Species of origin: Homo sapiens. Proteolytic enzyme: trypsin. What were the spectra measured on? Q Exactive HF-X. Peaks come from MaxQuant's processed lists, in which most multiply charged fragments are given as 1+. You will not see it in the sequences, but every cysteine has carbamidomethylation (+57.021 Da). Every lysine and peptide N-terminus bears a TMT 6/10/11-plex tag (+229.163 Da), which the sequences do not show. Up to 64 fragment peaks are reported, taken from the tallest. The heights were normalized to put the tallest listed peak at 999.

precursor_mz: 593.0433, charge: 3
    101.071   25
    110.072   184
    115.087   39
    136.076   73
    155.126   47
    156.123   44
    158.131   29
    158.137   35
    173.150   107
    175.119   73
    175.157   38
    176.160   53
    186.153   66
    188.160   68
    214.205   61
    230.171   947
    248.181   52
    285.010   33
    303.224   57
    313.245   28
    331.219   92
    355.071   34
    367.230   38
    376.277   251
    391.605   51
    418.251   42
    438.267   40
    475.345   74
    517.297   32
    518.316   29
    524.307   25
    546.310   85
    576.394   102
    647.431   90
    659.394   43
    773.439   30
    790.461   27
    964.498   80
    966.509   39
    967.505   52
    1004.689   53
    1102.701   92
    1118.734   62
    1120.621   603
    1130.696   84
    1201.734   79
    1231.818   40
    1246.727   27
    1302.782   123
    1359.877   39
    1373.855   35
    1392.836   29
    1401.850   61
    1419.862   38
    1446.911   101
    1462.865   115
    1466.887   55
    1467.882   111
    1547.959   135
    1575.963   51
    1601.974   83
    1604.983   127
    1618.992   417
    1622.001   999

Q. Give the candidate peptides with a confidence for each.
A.
#1 TSQLNKATVK (0.99)

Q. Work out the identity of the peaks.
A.
ion	m/z
y_1	376.277
y_2	475.345
y_3	576.394
y_4	647.431
y_5	1004.689
y_6	1118.734
y_7	1231.818
y_8	1359.877
y_9	1446.911
b_1	331.219
b_2	418.251
b_3	546.310
b_4	659.394
b_5	773.439
b_6	1130.696
b_7	1201.734
b_8	1302.782
b_9	1401.850
a_1	303.224
a_3	518.316
a_6	1102.701
a_9	1373.855
immonium Q	101.071
whole tag	230.171

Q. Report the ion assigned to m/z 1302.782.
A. That peak, m/z 1302.782, is b_8: the first 8 residues (TSQLNKAT), charge 1+.

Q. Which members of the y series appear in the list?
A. y1, y2, y3, y4, y5, y6, y7, y8 and y9.